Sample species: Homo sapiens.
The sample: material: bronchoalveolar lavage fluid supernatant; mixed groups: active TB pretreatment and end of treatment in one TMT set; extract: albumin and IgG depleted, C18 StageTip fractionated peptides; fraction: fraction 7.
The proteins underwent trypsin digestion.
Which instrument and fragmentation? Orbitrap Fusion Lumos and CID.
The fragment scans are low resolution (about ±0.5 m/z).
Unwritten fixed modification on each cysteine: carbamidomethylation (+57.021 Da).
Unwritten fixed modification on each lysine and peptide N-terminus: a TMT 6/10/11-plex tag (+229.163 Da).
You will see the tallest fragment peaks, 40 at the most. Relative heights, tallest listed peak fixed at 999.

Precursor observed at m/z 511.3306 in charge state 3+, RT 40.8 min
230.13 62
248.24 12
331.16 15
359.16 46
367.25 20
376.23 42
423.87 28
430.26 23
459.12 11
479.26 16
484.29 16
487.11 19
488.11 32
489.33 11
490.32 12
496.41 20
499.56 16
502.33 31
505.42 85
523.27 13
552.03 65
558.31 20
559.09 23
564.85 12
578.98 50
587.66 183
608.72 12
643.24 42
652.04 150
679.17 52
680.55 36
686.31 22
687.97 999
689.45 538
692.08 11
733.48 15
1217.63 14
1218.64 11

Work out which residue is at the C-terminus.
K, lysine.

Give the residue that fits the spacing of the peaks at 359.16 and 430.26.
Gap of 71.10 observed, consistent with residue mass 71.04 for alanine (A).

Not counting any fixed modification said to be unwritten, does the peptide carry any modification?
No modifications to list.

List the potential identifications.
EAGAQLKK [0.99]

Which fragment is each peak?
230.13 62 none
248.24 12 none
331.16 15 none
359.16 46 b1
367.25 20 none
376.23 42 y1
423.87 28 y3(2+)
430.26 23 b2
459.12 11 none
479.26 16 none
484.29 16 none
487.11 19 none
488.11 32 y4(2+)
489.33 11 none
490.32 12 none
496.41 20 none
499.56 16 none
502.33 31 none
505.42 85 prec-H2O(3+)
523.27 13 none
552.03 65 y6(2+)
558.31 20 b4
559.09 23 none
564.85 12 none
578.98 50 none
587.66 183 y7(2+)
608.72 12 none
643.24 42 none
652.04 150 none
679.17 52 none
680.55 36 none
686.31 22 b5
687.97 999 none
689.45 538 none
692.08 11 none
733.48 15 y2
1217.63 14 none
1218.64 11 none

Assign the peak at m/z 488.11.
m/z 488.11 is labelled y4(2+), which refers to the last 4 residues (QLKK), charge 2+.

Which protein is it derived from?
Uteroglobin (SCGB1A1, P11684), residues 57 to 64.

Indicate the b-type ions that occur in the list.
b1, b2, b4 and b5.